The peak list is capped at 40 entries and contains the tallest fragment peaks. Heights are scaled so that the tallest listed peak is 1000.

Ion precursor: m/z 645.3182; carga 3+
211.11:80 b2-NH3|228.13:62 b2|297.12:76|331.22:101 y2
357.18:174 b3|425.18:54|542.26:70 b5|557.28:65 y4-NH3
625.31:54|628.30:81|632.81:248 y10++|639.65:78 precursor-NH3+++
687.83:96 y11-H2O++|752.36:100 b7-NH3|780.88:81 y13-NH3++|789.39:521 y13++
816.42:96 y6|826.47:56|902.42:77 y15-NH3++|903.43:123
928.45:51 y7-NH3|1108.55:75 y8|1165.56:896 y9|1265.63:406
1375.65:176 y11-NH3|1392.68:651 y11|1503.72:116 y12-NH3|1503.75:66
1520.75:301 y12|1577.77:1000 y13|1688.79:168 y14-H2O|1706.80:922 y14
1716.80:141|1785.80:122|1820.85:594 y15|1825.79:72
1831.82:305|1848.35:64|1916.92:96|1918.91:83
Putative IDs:
* LNEGQQVGYELEQDRR 99%
Formula: C80H128N26O30; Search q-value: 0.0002; Taxon: Caulobacter vibrioides; Precursor neutral mass: 1932.933 Da; Residues the ladder does not order: Y9-E10, L11-D14

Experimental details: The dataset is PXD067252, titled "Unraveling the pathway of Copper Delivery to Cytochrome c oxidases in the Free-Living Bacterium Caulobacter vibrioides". Organism(s): Caulobacter vibrioides NA1000. The sample: strain: NA1000; material: whole cells. The digest was prepared with trypsin. Mass spectrometer: timsTOF Pro.